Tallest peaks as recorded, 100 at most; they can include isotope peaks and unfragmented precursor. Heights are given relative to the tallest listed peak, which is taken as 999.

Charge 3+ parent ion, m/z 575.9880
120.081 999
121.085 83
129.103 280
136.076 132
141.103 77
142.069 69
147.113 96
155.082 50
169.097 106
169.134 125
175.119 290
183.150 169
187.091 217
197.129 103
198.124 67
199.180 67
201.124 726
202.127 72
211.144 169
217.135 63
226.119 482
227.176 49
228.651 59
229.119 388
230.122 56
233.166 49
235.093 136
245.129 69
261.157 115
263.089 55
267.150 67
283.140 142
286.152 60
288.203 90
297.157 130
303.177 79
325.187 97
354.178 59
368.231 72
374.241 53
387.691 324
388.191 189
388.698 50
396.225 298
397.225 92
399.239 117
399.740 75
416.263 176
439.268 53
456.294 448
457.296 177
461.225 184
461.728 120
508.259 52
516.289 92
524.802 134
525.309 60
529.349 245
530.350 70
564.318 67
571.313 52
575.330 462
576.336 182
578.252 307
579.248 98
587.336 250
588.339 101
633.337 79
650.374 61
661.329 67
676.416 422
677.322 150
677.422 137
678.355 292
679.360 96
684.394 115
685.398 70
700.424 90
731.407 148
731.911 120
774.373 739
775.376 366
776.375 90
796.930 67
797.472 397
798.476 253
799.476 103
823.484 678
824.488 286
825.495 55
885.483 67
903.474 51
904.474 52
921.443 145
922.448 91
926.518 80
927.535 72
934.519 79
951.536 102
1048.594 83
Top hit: APQVPANPQFFLIQR
Est. probability: 0.99
Modifications: none
Molecular formula: C81H124N22O20
Precursor error: +3.4 ppm
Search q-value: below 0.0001
Source protein: Predicted gene 4779 (Gm4779, A0A1B0GR91)
Organism: Mus musculus
Measured neutral mass: 1724.942 Da
Residues whose order the peaks leave open: A1-P2, P5-A6
Ion assignments: 175.119 (y1); 303.177 (y2); 416.263 (y3); 529.349 (y4); 676.416 (y5); 823.484 (y6); 951.536 (y7); 1048.594 (y8); 524.802 (y8(2+)); 169.097 (b2); 297.157 (b3); 396.225 (b4); 564.318 (b6); 678.355 (b7); 903.474 (b9); 286.152 (y2-NH3); 399.239 (y3-NH3); 934.519 (y7-NH3); 516.289 (y8-NH3(2+)); 661.329 (b7-NH3); 141.103 (a2); 368.231 (a4); 283.140 (internal PAN); 325.187 (internal PQV); 633.337 (internal PQFFL); 120.081 (F immonium); 121.085 (F immonium M+1); 397.225 (b4 M+1); 530.350 (y4 M+1); 677.422 (y5 M+1); 679.360 (b7 M+1); 824.488 (y6 M+1); 825.495 (y6 M+2); 904.474 (b9 M+1)
Apparently also in the isolation window: LKEAELLEPLMPAIR [z=3] - 288.203 (y2); 456.294 (y4); 571.313 (b5); 587.336 (y5); 684.394 (b6); 700.424 (y6); 797.472 (y7); 926.518 (b8)

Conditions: The sample under study is from Mus musculus. Peptides were generated by digestion with trypsin. Run on Q Exactive Plus, fragmented with HCD.